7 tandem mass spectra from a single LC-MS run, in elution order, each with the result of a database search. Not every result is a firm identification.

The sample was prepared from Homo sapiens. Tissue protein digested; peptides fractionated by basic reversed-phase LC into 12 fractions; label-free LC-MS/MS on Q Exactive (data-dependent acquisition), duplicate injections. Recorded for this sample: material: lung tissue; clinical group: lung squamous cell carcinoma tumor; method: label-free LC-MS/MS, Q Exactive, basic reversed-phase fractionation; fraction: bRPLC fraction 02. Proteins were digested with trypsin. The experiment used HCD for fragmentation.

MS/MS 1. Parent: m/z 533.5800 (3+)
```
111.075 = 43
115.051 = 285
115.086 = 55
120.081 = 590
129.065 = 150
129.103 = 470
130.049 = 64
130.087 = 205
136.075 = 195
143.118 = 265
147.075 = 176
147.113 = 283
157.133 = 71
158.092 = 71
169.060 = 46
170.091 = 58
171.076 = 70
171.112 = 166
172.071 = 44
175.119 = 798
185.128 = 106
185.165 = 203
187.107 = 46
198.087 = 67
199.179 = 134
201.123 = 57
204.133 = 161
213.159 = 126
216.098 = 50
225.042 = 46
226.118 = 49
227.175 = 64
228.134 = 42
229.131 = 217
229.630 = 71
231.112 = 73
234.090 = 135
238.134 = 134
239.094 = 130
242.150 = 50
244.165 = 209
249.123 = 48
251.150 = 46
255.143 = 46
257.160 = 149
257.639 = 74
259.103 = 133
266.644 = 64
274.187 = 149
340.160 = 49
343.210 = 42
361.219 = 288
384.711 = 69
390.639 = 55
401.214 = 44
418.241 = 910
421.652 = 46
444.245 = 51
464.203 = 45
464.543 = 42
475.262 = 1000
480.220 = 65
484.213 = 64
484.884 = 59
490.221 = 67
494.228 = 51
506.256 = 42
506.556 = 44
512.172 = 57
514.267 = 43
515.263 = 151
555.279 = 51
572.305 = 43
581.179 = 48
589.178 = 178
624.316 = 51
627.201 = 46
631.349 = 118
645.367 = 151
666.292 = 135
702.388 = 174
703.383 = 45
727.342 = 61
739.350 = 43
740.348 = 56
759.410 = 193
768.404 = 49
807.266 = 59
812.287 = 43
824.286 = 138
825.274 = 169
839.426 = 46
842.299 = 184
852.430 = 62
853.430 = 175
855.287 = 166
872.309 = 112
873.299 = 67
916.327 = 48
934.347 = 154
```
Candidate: [+43.0058]-QSSATSSFGGLGGGSVR selected as M+1
Assignment confidence: medium
Alternative assignments: [+43.0058]-Q[+0.9840]SSATSSFGGLGGGSVR - very low
The 1 Da shift has two readings: isotope or deamidation.
Source protein: Keratin, type I cytoskeletal 19 (KRT19, P08727)
Residues: 8-24
Fragment ions for the first candidate:
- GG internal, 115.05
- imm(F), 120.08
- GL-CO internal, 143.12
- y1-NH3+, 158.09
- GL internal, 171.11
- b1+, 172.07
- y1+, 175.12
- SV internal, 187.11
- GGL internal, 228.13
- y5-H2O++, 229.13
- y5++, 238.13
- y2-NH3+, 257.16
- y6-H2O++, 257.64
- b2+, 259.10
- y6++, 266.64
- y2+, 274.19
- y3-H2O+, 343.21
- y3+, 361.22
- y4-NH3+, 401.21
- y4+, 418.24
- y5+, 475.26
- y6-H2O+, 514.27
- y7+, 645.37
- y8+, 702.39
- y9+, 759.41

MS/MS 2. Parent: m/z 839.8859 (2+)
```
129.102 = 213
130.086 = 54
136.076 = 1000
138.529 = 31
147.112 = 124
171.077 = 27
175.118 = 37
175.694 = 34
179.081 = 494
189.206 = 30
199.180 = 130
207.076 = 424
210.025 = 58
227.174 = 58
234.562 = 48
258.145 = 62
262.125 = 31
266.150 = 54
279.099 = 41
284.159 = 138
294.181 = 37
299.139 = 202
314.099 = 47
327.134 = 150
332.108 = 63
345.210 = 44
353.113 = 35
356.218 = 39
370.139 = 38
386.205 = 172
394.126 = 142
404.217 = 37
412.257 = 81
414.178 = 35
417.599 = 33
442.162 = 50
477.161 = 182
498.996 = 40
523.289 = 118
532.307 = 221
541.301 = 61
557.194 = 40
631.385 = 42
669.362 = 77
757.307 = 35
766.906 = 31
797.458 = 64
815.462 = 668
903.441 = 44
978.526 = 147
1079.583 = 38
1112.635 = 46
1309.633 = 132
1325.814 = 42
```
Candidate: [+43.0058]-YYDDTYPSVKEQK
Assignment confidence: high
Alternative assignments: -
Explained intensity: 73%
Bond coverage: 9 of 12
Source protein: Coatomer subunit zeta-1 (COPZ1, P61923)
Residues: 30-42
Fragment ions:
- y1-H2O+, 129.10
- y1-NH3+, 130.09
- imm(Y), 136.08
- y1+, 147.11
- a1+, 179.08
- b1+, 207.08
- y2-NH3+, 258.15
- PSV-H2O internal, 266.15
- YD internal, 279.10
- PSV internal, 284.16
- DDT-H2O internal, 314.10
- DDT internal, 332.11
- b2+, 370.14
- y3-H2O+, 386.21
- YDD internal, 394.13
- y3+, 404.22
- PSVK internal, 412.26
- y4+, 532.31
- PSVKE internal, 541.30
- y5+, 631.39
- PSVKEQ internal, 669.36
- y7-H2O+, 797.46
- y7+, 815.46
- y8+, 978.53
- y9+, 1079.58
- y11+, 1309.63

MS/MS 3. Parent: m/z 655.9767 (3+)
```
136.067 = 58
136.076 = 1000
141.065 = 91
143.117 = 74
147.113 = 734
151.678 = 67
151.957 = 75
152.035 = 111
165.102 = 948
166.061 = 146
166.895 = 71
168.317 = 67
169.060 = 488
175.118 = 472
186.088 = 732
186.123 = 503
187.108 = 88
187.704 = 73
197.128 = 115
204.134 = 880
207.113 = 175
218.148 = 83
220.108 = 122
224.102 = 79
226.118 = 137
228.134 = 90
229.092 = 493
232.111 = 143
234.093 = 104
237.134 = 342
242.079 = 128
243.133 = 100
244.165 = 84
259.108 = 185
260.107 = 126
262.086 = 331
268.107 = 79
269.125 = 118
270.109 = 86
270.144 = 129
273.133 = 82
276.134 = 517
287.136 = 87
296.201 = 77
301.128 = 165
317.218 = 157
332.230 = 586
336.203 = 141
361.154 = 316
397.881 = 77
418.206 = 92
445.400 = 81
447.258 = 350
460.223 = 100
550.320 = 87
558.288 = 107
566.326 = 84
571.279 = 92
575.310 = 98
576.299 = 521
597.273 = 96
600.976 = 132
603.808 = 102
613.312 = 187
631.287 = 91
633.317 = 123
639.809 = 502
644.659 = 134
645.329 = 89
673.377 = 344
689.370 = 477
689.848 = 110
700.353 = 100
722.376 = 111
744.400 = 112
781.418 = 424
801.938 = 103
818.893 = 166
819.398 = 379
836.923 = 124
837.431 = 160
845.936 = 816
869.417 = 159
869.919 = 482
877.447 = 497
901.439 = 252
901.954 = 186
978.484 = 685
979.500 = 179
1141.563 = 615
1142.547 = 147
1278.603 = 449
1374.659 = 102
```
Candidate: [+43.0058]-GQTC[+57.0215]VVHYTGMLEDGKK
Assignment confidence: high
Alternative assignments: -
Explained intensity: 36%
Bond coverage: 11 of 16
Source protein: Peptidyl-prolyl cis-trans isomerase FKBP1A (FKBP1A, P62942)
Residues: 20-36
Fragment ions:
- imm(Y), 136.08
- y1+, 147.11
- b2+, 229.09
- y3+, 332.23
- VVH internal, 336.20
- TC[+57.0215]V internal, 361.15
- y4+, 447.26
- TC[+57.0215]VV internal, 460.22
- y5-H2O+, 558.29
- y10++, 571.28
- y5+, 576.30
- y11-NH3++, 631.29
- y11++, 639.81
- y6+, 689.37
- y14++, 818.89
- y15++, 869.42
- y8+, 877.45
- y9+, 978.48
- y10+, 1141.56
- y11+, 1278.60

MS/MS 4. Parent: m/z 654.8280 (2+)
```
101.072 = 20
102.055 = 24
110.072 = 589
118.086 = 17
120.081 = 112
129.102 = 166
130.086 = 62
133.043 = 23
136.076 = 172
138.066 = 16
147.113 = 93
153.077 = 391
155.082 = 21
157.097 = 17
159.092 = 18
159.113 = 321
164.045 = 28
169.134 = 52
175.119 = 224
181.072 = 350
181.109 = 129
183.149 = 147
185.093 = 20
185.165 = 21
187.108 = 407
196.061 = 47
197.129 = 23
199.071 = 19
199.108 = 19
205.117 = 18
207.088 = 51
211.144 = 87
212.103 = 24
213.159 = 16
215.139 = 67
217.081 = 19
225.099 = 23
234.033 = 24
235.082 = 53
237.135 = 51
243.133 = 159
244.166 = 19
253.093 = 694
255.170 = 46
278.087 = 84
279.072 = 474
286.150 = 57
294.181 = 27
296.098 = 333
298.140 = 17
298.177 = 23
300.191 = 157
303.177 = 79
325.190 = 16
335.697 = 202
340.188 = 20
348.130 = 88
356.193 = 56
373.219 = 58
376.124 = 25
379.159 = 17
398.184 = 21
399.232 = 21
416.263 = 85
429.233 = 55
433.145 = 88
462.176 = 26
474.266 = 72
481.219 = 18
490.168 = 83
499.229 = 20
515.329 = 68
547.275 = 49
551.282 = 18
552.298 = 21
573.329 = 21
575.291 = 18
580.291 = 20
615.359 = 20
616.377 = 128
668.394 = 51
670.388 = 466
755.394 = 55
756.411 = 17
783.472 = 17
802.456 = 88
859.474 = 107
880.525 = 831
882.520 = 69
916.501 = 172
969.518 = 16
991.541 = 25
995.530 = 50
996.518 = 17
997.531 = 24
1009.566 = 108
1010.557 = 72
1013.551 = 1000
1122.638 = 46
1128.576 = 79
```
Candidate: [+43.0058]-HDPGGWTVIQR
Assignment confidence: high
Alternative assignments: -
Explained intensity: 37%
Bond coverage: 10 of 10
Source protein: Angiopoietin-related protein 2 (ANGPTL2, Q9UKU9)
Residues: 311-321
Fragment ions:
- imm(Q), 101.07
- imm(H), 110.07
- a1+, 153.08
- imm(W), 159.09
- y1+, 175.12
- b1+, 181.07
- PGG internal, 212.10
- b2-H2O+, 278.09
- y2-NH3+, 286.15
- b2+, 296.10
- y2+, 303.18
- PGGW internal, 398.18
- y3-NH3+, 399.23
- y3+, 416.26
- PGGWT internal, 499.23
- y4+, 515.33
- y5+, 616.38
- y6+, 802.46
- y7+, 859.47
- y8+, 916.50
- y9-H2O+, 995.53
- y9-NH3+, 996.52
- y9+, 1013.55
- y10+, 1128.58

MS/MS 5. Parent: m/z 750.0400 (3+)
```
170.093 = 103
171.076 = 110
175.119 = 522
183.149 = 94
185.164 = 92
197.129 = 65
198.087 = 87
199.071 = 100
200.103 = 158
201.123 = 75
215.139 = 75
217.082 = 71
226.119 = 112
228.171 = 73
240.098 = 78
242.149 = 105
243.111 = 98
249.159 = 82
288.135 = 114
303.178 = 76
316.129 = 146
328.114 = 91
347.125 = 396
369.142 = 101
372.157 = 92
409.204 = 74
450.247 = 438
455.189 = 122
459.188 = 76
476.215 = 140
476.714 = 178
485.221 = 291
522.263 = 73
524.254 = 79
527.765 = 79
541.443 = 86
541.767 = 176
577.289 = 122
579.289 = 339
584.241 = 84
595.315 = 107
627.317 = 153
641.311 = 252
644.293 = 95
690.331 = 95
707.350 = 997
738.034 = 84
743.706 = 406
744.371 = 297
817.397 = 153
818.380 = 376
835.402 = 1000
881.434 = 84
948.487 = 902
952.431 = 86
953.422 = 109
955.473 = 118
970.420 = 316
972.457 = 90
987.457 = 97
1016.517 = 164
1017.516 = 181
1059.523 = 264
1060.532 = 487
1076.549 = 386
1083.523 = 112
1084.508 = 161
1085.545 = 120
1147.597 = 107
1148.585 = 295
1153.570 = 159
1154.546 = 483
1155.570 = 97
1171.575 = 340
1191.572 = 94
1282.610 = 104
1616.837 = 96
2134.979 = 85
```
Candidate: QSEQQRETLAQLQQEFQR selected as M+1
Assignment confidence: fairly high
Alternative assignments: -
Explained intensity: 66%
Bond coverage: 11 of 17
Source protein: Prefoldin subunit 6 (PFDN6, O15212)
Residues: 100-117
Fragment ions:
- y1+, 175.12
- TL-H2O internal, 197.13
- b2-H2O+, 198.09
- b2-NH3+, 199.07
- AQ internal, 200.10
- TL internal, 215.14
- SE internal, 217.08
- QL internal, 242.15
- y2+, 303.18
- b3-NH3+, 328.11
- y6-H2O++, 409.20
- y3+, 450.25
- b4-H2O+, 455.19
- b8-H2O++, 485.22
- b9-H2O++, 541.77
- b10-H2O++, 577.29
- y4+, 579.29
- b11-H2O++, 641.31
- y5+, 707.35
- parent-H2O+++, 743.71
- y6-H2O+, 817.40
- y6-NH3+, 818.38
- y6+, 835.40
- y7+, 948.49
- b8-NH3+, 970.42
- b8+, 987.46
- y16++, 1016.52
- y8-NH3+, 1059.52
- y8-NH3+ isotope, 1060.53
- y8+, 1076.55
- y9+, 1147.60
- b10-H2O+, 1153.57
- b10-NH3+, 1154.55
- b10+, 1171.58
- b11-NH3+, 1282.61

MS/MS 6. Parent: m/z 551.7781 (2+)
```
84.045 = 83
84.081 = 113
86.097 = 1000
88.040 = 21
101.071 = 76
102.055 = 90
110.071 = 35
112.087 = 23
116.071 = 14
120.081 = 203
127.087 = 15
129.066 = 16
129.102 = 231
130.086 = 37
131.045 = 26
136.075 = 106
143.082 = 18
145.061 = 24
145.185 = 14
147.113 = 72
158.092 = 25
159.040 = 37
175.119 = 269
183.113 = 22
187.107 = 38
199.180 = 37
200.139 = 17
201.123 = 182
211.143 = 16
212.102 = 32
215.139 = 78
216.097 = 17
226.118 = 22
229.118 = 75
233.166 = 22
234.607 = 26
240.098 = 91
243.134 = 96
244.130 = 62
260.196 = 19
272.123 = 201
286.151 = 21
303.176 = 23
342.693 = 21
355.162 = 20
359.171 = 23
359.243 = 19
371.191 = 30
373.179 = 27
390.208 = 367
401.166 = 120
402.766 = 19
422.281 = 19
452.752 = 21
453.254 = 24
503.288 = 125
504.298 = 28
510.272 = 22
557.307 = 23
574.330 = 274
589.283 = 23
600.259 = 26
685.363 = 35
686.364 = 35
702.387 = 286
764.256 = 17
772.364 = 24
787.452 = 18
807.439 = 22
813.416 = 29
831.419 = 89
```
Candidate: [+43.0058]-DLEQAISQR
Assignment confidence: high
Alternative assignments: -
Explained intensity: 70%
Bond coverage: 8 of 8
Source protein: Transcription factor p65 (RELA, Q04206)
Residues: 125-133
Fragment ions:
- imm(E-H2O), 84.05
- imm(L/I), 86.10
- imm(D), 88.04
- imm(Q), 101.07
- imm(E), 102.06
- imm(R-NH3), 112.09
- a1+, 131.05
- y1-NH3+, 158.09
- b1+, 159.04
- y1+, 175.12
- IS-H2O internal, 183.11
- IS internal, 201.12
- LE-CO internal, 215.14
- SQ internal, 216.10
- LE internal, 243.13
- a2+, 244.13
- b2+, 272.12
- y2-NH3+, 286.15
- y2+, 303.18
- y6-H2O++, 342.69
- LEQ internal, 371.19
- y3+, 390.21
- b3+, 401.17
- y4+, 503.29
- y5-NH3+, 557.31
- y5+, 574.33
- b5+, 600.26
- y6-NH3+, 685.36
- y6+, 702.39
- y7-H2O+, 813.42
- y7+, 831.42

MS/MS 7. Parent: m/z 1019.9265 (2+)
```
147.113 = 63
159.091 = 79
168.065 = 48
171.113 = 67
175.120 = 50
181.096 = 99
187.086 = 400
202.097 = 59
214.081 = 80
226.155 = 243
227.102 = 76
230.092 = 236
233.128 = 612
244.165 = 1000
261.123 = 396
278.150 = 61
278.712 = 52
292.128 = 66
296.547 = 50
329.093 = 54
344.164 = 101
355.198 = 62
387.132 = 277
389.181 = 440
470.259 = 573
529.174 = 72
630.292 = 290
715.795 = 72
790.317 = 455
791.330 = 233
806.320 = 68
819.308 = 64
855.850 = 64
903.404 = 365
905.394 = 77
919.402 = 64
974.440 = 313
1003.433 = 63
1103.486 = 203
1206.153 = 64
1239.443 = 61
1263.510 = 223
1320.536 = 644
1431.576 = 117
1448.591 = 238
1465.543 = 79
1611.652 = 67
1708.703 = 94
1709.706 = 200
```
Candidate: [+43.0058]-WTPYQGC[+57.0215]EALC[+57.0215]C[+57.0215]PEPK
Assignment confidence: high
Alternative assignments: -
Explained intensity: 79%
Bond coverage: 14 of 15
Source protein: C4b-binding protein alpha chain (C4BPA, P04003)
Residues: 354-369
Fragment ions:
- y1+, 147.11
- imm(W), 159.09
- a1+, 202.10
- y2-H2O+, 226.16
- PE internal, 227.10
- b1+, 230.09
- PY-CO internal, 233.13
- y2+, 244.17
- PY internal, 261.12
- YQ internal, 292.13
- y3-H2O+, 355.20
- C[+57.0215]PE internal, 387.13
- PYQ internal, 389.18
- y4+, 470.26
- y5+, 630.29
- y12-H2O++, 715.80
- y6+, 790.32
- y13++, 806.32
- y7+, 903.40
- y15++, 905.39
- y8+, 974.44
- y9+, 1103.49
- y10+, 1263.51
- y11+, 1320.54
- y12-NH3+, 1431.58
- y12+, 1448.59
- y13+, 1611.65
- y14+, 1708.70